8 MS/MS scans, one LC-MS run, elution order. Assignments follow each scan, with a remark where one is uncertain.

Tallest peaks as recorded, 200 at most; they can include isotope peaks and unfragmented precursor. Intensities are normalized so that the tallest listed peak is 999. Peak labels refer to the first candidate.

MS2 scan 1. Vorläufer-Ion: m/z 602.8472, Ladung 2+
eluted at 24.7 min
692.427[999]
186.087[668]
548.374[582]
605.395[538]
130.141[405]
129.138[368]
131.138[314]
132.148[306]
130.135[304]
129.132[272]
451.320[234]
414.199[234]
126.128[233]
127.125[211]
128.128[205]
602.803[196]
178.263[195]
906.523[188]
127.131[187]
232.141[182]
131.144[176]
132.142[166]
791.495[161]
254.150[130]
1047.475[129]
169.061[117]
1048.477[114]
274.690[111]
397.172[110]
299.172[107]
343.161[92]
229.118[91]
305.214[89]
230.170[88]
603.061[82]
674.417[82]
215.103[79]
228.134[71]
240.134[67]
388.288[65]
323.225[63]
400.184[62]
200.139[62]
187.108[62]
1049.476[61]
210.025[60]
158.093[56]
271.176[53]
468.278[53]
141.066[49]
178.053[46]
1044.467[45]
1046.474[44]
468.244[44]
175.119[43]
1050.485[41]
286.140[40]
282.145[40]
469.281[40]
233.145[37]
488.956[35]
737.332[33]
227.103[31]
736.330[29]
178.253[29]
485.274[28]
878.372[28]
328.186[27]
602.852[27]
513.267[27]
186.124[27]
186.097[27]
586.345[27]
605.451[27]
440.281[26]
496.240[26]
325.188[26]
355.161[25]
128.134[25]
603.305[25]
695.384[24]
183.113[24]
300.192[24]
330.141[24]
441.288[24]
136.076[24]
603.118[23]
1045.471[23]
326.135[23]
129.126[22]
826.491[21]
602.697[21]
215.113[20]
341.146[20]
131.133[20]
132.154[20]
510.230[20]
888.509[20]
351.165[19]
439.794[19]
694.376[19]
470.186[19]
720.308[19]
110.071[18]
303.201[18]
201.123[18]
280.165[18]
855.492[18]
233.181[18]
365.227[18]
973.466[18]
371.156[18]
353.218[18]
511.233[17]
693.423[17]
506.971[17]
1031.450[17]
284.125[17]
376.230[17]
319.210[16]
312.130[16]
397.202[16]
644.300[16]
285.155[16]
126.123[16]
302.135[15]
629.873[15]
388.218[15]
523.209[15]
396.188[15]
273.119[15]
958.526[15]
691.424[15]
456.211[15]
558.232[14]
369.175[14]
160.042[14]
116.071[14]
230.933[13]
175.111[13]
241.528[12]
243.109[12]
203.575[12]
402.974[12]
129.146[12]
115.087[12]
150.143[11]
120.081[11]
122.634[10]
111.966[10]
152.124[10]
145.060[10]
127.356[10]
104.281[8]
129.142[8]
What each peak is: 451.320 y1 +K[TMTpro]; 548.374 y2 +P; 605.395 y3 +G; 692.427 y4 +S; 791.495 y5 +V; 906.523 y6 +D; 186.087 b2 +AN; 299.172 b3 +I; 414.199 b4 +D; 513.267 b5 +V; 674.417 y4-H2O; 888.509 y6-H2O; 169.061 b2-NH3; 282.145 b3-NH3; 396.188 b4-H2O; 397.172 b4-NH3; 496.240 b5-NH3; 158.093 a2; 271.176 a3; 485.274 a5; 602.852 precursor 2+; 145.060 int(SG); 187.108 int(VS); 200.139 int(NI-CO); 201.123 int(ID-CO); 215.103 int(DV); 228.134 int(NI); 229.118 int(ID); 284.125 int(DVS-H2O); 302.135 int(DVS); 328.186 int(IDV); 343.161 int(NID); 305.214 whole tag; 126.123 reporter ion; 126.128 reporter ion; 127.125 reporter ion; 127.131 reporter ion; 128.128 reporter ion; 128.134 reporter ion; 129.126 reporter ion; 129.132 reporter ion; 129.138 reporter ion; 129.142 reporter ion; 130.135 reporter ion; 130.141 reporter ion; 131.133 reporter ion; 131.138 reporter ion; 131.144 reporter ion; 132.142 reporter ion; 132.148 reporter ion; 132.154 reporter ion
Best candidate: ANIDVSGPK[TMTpro], 99%

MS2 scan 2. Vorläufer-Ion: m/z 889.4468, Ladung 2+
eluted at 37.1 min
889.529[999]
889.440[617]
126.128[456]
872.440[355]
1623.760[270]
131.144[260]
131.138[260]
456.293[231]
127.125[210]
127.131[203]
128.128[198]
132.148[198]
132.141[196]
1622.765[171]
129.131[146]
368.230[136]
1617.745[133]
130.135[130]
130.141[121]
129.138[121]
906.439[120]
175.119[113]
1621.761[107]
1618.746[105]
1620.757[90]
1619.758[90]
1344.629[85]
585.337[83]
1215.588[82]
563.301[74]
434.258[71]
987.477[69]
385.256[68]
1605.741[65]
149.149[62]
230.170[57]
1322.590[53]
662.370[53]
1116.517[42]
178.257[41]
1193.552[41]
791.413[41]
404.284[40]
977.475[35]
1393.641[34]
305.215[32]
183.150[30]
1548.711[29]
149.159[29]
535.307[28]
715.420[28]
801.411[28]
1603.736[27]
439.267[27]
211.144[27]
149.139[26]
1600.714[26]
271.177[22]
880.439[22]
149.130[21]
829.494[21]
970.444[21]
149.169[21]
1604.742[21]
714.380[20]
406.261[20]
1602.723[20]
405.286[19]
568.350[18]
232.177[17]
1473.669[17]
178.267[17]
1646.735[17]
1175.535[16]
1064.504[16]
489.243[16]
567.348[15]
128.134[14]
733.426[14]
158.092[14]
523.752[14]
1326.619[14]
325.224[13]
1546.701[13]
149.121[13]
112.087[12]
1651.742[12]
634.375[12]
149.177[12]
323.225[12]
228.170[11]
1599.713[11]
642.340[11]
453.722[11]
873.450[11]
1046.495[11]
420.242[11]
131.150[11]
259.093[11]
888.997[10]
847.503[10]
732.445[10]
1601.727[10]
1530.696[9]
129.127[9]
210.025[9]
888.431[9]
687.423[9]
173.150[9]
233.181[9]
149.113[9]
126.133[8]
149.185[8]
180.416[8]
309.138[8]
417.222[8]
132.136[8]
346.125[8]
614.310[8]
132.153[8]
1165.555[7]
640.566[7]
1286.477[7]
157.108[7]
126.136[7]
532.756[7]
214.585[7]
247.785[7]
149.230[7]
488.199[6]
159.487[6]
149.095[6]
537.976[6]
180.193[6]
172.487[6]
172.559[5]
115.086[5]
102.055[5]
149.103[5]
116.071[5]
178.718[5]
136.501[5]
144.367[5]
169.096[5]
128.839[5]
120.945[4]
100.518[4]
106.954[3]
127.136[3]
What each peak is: 175.119 y1 +R; 385.256 y3 +PL; 456.293 y4 +A; 585.337 y5 +E; 714.380 y6 +E; 801.411 y7 +S; 872.440 y8 +A; 987.477 y9 +D; 1116.517 y10 +E; 1215.588 y11 +V; 1344.629 y12 +E; 434.258 b1 +[TMTpro]-E; 563.301 b2 +E; 662.370 b3 +V; 791.413 b4 +E; 906.439 b5 +D; 977.475 b6 +A; 1064.504 b7 +S; 1193.552 b8 +E; 1322.590 b9 +E; 1393.641 b10 +A; 157.108 y1-H2O; 158.092 y1-NH3; 271.177 y2-NH3; 368.230 y3-NH3; 439.267 y4-NH3; 970.444 y9-NH3; 1326.619 y12-H2O; 1046.495 b7-H2O; 1175.535 b8-H2O; 406.261 a1; 535.307 a2; 634.375 a3; 1165.555 a8; 880.439 precursor-H2O 2+; 889.440 precursor 2+; 169.096 int(AP); 183.150 int(PL-CO); 211.144 int(PL); 259.093 int(EE); 346.125 int(SEE); 102.055 E immonium; 112.087 R-NH3 immonium; 305.215 whole tag; 126.128 reporter ion; 126.133 reporter ion; 126.136 reporter ion; 127.125 reporter ion; 127.131 reporter ion; 127.136 reporter ion; 128.128 reporter ion; 128.134 reporter ion; 129.127 reporter ion; 129.131 reporter ion; 129.138 reporter ion; 130.135 reporter ion; 130.141 reporter ion; 131.138 reporter ion; 131.144 reporter ion; 131.150 reporter ion; 132.136 reporter ion; 132.141 reporter ion; 132.148 reporter ion; 132.153 reporter ion; 873.450 y8 isotope
Best candidate: [TMTpro]-EEVEDASEEAPLR, 99%

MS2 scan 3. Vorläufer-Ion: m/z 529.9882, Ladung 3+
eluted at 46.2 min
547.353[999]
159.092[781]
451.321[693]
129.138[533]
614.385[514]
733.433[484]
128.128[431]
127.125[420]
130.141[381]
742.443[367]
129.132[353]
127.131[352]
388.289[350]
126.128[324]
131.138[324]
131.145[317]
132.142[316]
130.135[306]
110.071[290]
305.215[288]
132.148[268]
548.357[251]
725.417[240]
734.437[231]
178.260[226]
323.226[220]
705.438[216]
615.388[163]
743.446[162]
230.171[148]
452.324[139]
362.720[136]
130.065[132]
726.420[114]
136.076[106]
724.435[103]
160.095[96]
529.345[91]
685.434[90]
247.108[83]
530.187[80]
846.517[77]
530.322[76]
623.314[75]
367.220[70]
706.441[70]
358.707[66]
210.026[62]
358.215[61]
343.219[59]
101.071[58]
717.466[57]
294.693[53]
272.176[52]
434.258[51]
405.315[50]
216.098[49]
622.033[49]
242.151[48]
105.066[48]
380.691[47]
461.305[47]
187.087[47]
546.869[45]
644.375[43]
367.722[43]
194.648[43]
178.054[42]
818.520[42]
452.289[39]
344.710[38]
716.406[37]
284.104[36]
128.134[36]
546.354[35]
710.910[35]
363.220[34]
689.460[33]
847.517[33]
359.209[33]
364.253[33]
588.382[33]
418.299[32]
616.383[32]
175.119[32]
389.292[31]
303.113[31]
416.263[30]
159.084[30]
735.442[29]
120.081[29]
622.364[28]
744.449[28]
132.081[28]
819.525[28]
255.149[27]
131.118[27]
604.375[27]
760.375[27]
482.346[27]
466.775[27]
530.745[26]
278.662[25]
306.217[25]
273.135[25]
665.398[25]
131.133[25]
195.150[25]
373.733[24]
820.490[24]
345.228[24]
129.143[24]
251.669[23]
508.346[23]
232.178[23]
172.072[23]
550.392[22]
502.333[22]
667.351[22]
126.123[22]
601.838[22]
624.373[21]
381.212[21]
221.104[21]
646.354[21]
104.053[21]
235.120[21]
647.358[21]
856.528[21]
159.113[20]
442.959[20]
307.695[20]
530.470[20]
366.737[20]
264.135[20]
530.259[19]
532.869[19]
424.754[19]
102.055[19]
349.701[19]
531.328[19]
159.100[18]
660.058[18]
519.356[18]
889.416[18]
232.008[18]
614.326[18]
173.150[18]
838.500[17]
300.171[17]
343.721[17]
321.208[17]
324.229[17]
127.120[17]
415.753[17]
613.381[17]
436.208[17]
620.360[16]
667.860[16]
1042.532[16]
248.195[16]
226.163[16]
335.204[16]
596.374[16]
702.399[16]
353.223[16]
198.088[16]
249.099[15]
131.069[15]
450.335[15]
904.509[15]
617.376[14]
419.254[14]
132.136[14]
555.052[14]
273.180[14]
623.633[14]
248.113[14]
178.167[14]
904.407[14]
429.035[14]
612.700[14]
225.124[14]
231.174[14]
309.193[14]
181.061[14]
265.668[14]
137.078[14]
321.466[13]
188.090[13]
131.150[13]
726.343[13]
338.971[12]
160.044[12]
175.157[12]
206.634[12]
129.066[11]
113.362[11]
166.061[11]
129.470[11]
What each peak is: 451.321 y1 +K[TMTpro]; 226.163 y1 2+; 614.385 y2 +Y; 307.695 y2 2+; 742.443 y3 +Q; 547.353 b2 +K[TMTpro]N; 733.433 b3 +W; 367.220 b3 2+; 846.517 b4 +I; 596.374 y2-H2O; 724.435 y3-H2O; 725.417 y3-NH3; 838.500 y4-NH3; 265.668 b2-NH3 2+; 716.406 b3-NH3; 358.215 b3-H2O 2+; 358.707 b3-NH3 2+; 405.315 a1; 519.356 a2; 705.438 a3; 818.520 a4; 242.151 int(IQ); 272.176 int(WI-CO); 300.171 int(WI); 101.071 Q immonium; 136.076 Y immonium; 159.092 W immonium; 305.215 whole tag; 126.123 reporter ion; 126.128 reporter ion; 127.120 reporter ion; 127.125 reporter ion; 127.131 reporter ion; 128.128 reporter ion; 128.134 reporter ion; 129.132 reporter ion; 129.138 reporter ion; 129.143 reporter ion; 130.135 reporter ion; 130.141 reporter ion; 131.133 reporter ion; 131.138 reporter ion; 131.145 reporter ion; 131.150 reporter ion; 132.136 reporter ion; 132.142 reporter ion; 132.148 reporter ion; 137.078 Y immonium isotope; 273.180 int(WI-CO) isotope; 306.217 whole tag isotope; 359.209 b3-NH3 2+ isotope; 367.722 b3 2+ isotope; 452.324 y1 isotope; 548.357 b2 isotope; 615.388 y2 isotope; 706.441 a3 isotope; 726.420 y3-NH3 isotope; 734.437 b3 isotope; 735.442 b3 2nd isotope; 743.446 y3 isotope; 744.449 y3 2nd isotope; 819.525 a4 isotope; 847.517 b4 isotope
Best candidate: K[TMTpro]NWIQYK[TMTpro], 55%

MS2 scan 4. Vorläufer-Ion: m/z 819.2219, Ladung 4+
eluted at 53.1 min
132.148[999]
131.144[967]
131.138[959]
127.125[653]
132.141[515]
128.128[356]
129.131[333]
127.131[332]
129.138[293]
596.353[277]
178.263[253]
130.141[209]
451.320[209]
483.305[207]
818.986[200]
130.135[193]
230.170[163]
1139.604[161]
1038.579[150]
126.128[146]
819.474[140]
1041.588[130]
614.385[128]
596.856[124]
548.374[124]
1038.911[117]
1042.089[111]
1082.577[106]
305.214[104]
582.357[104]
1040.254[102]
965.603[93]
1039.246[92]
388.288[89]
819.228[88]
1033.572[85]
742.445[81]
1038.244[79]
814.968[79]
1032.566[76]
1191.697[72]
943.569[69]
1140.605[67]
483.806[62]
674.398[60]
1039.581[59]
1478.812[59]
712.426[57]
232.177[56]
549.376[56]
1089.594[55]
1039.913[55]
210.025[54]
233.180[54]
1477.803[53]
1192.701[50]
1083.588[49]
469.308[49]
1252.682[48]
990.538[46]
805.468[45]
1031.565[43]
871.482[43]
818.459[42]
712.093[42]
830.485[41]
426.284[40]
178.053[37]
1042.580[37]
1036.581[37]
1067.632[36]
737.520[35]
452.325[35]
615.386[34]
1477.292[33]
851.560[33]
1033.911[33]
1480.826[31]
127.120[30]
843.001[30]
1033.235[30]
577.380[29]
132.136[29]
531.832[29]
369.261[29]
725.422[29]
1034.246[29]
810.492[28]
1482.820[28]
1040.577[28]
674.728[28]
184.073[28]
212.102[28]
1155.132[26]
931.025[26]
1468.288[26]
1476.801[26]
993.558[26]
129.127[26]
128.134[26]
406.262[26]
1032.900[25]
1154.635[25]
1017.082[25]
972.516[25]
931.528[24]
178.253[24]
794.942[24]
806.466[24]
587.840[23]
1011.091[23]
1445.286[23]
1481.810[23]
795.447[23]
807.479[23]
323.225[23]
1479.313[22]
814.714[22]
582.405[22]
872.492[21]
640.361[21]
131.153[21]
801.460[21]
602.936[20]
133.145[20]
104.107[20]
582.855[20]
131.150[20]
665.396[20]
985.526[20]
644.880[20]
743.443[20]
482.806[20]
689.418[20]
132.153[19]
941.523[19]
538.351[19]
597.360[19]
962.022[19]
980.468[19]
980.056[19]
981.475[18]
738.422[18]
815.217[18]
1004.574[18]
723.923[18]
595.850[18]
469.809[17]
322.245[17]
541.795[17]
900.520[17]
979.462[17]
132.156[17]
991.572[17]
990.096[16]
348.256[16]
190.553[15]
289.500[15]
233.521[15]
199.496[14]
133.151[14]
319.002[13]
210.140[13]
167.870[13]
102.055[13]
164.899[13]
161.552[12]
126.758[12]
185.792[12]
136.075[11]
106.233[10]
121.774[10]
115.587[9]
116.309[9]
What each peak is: 451.320 y1 +K[TMTpro]; 614.385 y2 +Y; 742.445 y3 +Q; 871.482 y4 +E; 985.526 y5 +N; 1082.577 y6 +P; 541.795 y6 2+; 1139.604 y7 +G; 1252.682 y8 +L; 843.001 y9 2+ +K[TMTpro]; 1041.588 y12 2+ +PWN; 1154.635 y14 2+ +PE; 737.520 b1 +[TMTpro]-K[TMTpro]; 369.261 b1 2+; 851.560 b2 +N; 426.284 b2 2+; 965.603 b3 +N; 483.305 b3 2+; 531.832 b4 2+ +P; 1191.697 b5 +E; 596.353 b5 2+; 644.880 b6 2+ +P; 794.942 b8 2+ +WN; 1011.091 b9 2+ +K[TMTpro]; 674.398 b9 3+; 1067.632 b10 2+ +L; 712.093 b10 3+; 801.460 b13 3+ +GPN; 941.523 b16 3+ +EQY; 725.422 y3-NH3; 587.840 b5-NH3 2+; 814.714 precursor-NH3 4+; 212.102 int(NP); 830.485 int(PWNK[TMTpro]); 943.569 int(PWNK[TMTpro]L); 102.055 E immonium; 136.075 Y immonium; 305.214 whole tag; 126.128 reporter ion; 127.120 reporter ion; 127.125 reporter ion; 127.131 reporter ion; 128.128 reporter ion; 128.134 reporter ion; 129.127 reporter ion; 129.131 reporter ion; 129.138 reporter ion; 130.135 reporter ion; 130.141 reporter ion; 131.138 reporter ion; 131.144 reporter ion; 131.150 reporter ion; 132.136 reporter ion; 132.141 reporter ion; 132.148 reporter ion; 132.153 reporter ion; 133.145 reporter ion; 133.151 reporter ion; 452.325 y1 isotope; 483.806 b3 2+ isotope; 596.856 b5 2+ isotope; 597.360 b5 2+ 2nd isotope; 615.386 y2 isotope; 674.728 b9 3+ isotope; 712.426 b10 3+ isotope; 743.443 y3 isotope; 795.447 b8 2+ isotope; 814.968 precursor-NH3 4+ isotope; 815.217 precursor-NH3 4+ 2nd isotope; 872.492 y4 isotope; 1042.089 y12 2+ isotope; 1083.588 y6 isotope; 1140.605 y7 isotope; 1155.132 y14 2+ isotope; 1192.701 b5 isotope
Best candidate: [TMTpro]-K[TMTpro]NNPEPWNK[TMTpro]LGPNEQYK[TMTpro] via the M+1 peak, 99%

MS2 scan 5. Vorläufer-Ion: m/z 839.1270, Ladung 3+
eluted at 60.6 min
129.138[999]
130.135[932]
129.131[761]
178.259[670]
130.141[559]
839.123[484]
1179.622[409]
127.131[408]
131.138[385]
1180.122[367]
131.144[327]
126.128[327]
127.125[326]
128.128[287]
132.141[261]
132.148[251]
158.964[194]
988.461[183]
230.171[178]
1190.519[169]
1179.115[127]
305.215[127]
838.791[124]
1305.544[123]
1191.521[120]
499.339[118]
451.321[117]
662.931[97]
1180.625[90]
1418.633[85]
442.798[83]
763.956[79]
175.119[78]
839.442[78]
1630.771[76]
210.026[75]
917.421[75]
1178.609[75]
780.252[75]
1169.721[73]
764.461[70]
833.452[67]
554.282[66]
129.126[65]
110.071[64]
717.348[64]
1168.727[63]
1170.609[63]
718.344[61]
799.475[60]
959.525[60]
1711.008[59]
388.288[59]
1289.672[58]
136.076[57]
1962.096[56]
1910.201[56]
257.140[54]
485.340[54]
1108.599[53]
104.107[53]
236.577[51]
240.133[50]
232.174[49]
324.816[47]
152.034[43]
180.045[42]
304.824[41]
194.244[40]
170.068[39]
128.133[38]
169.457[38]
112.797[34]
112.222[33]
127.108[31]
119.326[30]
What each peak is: 175.119 y1 +R; 554.282 y5; 717.348 y6 +Y; 917.421 y8 +AE; 988.461 y9 +A; 1190.519 y11 +SD; 1305.544 y12 +D; 1418.633 y13 +L; 1630.771 y15 +IV; 442.798 b2 2+ +[TMTpro]-FK[TMTpro]; 499.339 b3 2+ +I; 662.931 b6 2+ +VLD; 763.956 b8 2+ +SD; 799.475 b9 2+ +A; 838.791 precursor 3+; 110.071 H immonium; 136.076 Y immonium; 305.215 whole tag; 126.128 reporter ion; 127.125 reporter ion; 127.131 reporter ion; 128.128 reporter ion; 128.133 reporter ion; 129.126 reporter ion; 129.131 reporter ion; 129.138 reporter ion; 130.135 reporter ion; 130.141 reporter ion; 131.138 reporter ion; 131.144 reporter ion; 132.141 reporter ion; 132.148 reporter ion; 764.461 b8 2+ isotope; 839.123 precursor 3+ isotope; 1191.521 y11 isotope
Best candidate: [TMTpro]-FK[TMTpro]IVLDSDAAEYGGHQR via the M+1 peak, 99%

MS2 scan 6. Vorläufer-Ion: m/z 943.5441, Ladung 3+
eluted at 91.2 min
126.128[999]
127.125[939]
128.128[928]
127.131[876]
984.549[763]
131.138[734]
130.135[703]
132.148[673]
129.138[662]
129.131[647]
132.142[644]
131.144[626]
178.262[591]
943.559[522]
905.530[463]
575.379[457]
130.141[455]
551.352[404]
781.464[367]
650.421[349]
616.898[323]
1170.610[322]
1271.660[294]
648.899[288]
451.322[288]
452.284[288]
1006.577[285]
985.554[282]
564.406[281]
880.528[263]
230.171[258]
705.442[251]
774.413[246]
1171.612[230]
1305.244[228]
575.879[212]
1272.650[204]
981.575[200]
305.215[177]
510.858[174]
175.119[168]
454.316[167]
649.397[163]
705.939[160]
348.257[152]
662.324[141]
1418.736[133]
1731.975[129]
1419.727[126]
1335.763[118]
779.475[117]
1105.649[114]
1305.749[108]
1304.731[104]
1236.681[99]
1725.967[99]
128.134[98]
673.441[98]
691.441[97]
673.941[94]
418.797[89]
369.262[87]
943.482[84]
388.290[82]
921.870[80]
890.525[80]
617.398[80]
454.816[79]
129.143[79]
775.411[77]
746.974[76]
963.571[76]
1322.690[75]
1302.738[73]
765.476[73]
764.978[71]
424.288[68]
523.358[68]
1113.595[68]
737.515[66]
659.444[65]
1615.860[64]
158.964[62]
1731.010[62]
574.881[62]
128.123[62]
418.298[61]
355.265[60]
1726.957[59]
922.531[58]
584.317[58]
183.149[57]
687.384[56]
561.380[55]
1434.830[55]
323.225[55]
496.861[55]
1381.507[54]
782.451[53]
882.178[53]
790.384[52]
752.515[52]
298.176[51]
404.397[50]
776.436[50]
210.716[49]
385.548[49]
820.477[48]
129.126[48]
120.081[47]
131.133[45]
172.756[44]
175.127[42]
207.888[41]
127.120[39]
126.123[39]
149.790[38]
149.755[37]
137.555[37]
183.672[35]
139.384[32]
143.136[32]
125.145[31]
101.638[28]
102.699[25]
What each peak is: 175.119 y1 +R; 687.384 y6; 774.413 y7 +S; 984.549 y9 +PI; 1113.595 y10 +E; 1170.610 y11 +G; 1271.660 y12 +T; 1418.736 y13 +F; 737.515 b1 +[TMTpro]-K[TMTpro]; 369.262 b1 2+; 418.797 b2 2+ +V; 454.316 b3 2+ +A; 510.858 b4 2+ +L; 575.379 b5 2+ +E; 648.899 b6 2+ +M[Oxidation]; 705.442 b7 2+ +L; 922.531 b11 2+; 921.870 precursor-CH4SO 3+; 298.176 int(PIS); 120.081 F immonium; 305.215 whole tag; 126.123 reporter ion; 126.128 reporter ion; 127.120 reporter ion; 127.125 reporter ion; 127.131 reporter ion; 128.123 reporter ion; 128.128 reporter ion; 128.134 reporter ion; 129.126 reporter ion; 129.131 reporter ion; 129.138 reporter ion; 129.143 reporter ion; 130.135 reporter ion; 130.141 reporter ion; 131.133 reporter ion; 131.138 reporter ion; 131.144 reporter ion; 132.142 reporter ion; 132.148 reporter ion; 454.816 b3 2+ isotope; 575.879 b5 2+ isotope; 649.397 b6 2+ isotope; 705.939 b7 2+ isotope; 775.411 y7 isotope; 985.554 y9 isotope; 1171.612 y11 isotope; 1419.727 y13 isotope
Best candidate: [TMTpro]-K[TMTpro]VALEM[Oxidation]LFTGEPISAQEALR via the M+1 peak, 90%

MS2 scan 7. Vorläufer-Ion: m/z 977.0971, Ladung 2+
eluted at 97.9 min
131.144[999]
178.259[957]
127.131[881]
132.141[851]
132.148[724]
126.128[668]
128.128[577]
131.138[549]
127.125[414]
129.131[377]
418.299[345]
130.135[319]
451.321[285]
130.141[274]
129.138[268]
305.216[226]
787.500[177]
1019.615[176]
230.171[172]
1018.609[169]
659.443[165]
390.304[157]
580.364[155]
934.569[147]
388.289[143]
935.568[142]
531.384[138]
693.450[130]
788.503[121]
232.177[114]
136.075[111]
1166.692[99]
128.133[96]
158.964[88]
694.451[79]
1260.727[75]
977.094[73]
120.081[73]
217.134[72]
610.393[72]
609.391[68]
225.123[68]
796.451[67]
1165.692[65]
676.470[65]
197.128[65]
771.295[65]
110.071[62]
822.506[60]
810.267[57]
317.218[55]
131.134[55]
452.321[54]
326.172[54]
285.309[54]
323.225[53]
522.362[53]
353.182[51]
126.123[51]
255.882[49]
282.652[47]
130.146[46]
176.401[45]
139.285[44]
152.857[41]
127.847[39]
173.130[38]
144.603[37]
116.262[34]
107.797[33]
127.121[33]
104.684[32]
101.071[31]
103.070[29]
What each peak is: 451.321 y1 +K[TMTpro]; 580.364 y2 +E; 693.450 y3 +L; 1018.609 y6 +PLD; 418.299 b1 +[TMTpro]-L; 531.384 b2 +L; 659.443 b3 +Q; 787.500 b4 +Q; 934.569 b5 +F; 390.304 a1; 326.172 int(PLD); 101.071 Q immonium; 120.081 F immonium; 305.216 whole tag; 126.123 reporter ion; 126.128 reporter ion; 127.121 reporter ion; 127.125 reporter ion; 127.131 reporter ion; 128.128 reporter ion; 128.133 reporter ion; 129.131 reporter ion; 129.138 reporter ion; 130.135 reporter ion; 130.141 reporter ion; 130.146 reporter ion; 131.134 reporter ion; 131.138 reporter ion; 131.144 reporter ion; 132.141 reporter ion; 132.148 reporter ion; 452.321 y1 isotope; 694.451 y3 isotope; 788.503 b4 isotope; 935.568 b5 isotope; 1019.615 y6 isotope
Best candidate: [TMTpro]-LLQQFPLDLEK[TMTpro] via the M+1 peak, 99%

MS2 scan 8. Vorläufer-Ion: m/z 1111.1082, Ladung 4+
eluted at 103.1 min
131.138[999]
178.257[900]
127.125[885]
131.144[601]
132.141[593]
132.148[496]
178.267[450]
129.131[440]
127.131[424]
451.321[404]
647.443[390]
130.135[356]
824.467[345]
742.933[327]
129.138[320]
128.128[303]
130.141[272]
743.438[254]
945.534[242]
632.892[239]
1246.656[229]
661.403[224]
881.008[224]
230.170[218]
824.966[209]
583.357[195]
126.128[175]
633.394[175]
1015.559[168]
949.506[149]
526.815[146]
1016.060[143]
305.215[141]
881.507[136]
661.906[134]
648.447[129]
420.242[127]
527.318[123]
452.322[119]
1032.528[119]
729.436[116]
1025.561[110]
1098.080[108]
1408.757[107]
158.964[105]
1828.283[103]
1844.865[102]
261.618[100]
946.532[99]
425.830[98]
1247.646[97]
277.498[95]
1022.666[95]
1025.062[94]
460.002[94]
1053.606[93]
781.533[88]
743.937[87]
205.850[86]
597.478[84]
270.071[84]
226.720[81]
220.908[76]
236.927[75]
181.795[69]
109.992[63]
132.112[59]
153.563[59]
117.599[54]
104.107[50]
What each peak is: 451.321 y1 +K[TMTpro]; 647.443 y3 +PV; 1246.656 y8; 1098.080 y14 2+; 420.242 b1 +[TMTpro]-D; 526.815 b4 2+ +AK[TMTpro]E; 583.357 b5 2+ +L; 632.892 b6 2+ +V; 661.403 b7 2+ +G; 742.933 b8 2+ +Y; 824.467 b9 2+ +Y; 881.008 b10 2+ +I; 945.534 b11 2+ +E; 1015.559 b13-H2O 2+; 633.394 int(AK[TMTpro]E); 305.215 whole tag; 126.128 reporter ion; 127.125 reporter ion; 127.131 reporter ion; 128.128 reporter ion; 129.131 reporter ion; 129.138 reporter ion; 130.135 reporter ion; 130.141 reporter ion; 131.138 reporter ion; 131.144 reporter ion; 132.141 reporter ion; 132.148 reporter ion; 452.322 y1 isotope; 527.318 b4 2+ isotope; 648.447 y3 isotope; 661.906 b7 2+ isotope; 743.438 b8 2+ isotope; 743.937 b8 2+ 2nd isotope; 824.966 b9 2+ isotope; 881.507 b10 2+ isotope; 1016.060 b13-H2O 2+ isotope
Best candidate: [TMTpro]-DAK[TMTpro]ELVGYYIEASVVGSGK[TMTpro]WEPC[Carbamidomethyl]NNNPVK[TMTpro] via the M+1 peak, 90%

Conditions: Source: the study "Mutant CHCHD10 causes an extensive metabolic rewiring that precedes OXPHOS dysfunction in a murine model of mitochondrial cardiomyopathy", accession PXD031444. The origin of the sample is Mus musculus. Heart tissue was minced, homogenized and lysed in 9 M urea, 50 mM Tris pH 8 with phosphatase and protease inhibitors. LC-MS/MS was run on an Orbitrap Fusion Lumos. Sample details: material: heart. The protein sample was treated with trypsin for digestion. The instrument in this experiment was Orbitrap Fusion Lumos; ions were fragmented by HCD.